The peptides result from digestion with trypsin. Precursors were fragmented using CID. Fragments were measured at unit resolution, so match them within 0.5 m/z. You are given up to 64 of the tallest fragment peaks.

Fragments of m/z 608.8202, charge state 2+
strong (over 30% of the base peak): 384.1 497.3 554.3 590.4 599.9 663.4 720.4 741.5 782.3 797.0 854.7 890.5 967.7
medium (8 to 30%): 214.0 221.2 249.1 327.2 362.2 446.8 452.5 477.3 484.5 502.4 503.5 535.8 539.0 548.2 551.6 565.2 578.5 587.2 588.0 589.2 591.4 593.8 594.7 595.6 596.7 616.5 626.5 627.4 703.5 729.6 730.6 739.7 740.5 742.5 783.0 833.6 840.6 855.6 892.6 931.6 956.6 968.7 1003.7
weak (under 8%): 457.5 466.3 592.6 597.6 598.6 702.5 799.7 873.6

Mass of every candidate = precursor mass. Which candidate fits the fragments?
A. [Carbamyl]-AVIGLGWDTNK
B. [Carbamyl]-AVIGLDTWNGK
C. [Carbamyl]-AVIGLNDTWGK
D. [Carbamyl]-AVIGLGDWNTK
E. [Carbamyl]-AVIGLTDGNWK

Answer: A

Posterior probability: 0.90
Marked peaks: y6+ 720.4, parent-H2O++ 599.9, y8+ 890.5, b4+ 384.1, b6+ 554.3, y5+ 663.4, b5+ 497.3, y4+ 477.3, y9++ 502.4, y3+ 362.2, b7+ 740.5, b3+ 327.2, y7+ 833.6, b9+ 956.6, b2+ 214.0, y9+ 1003.7, y8-NH3+ 873.6, y6-H2O+ 702.5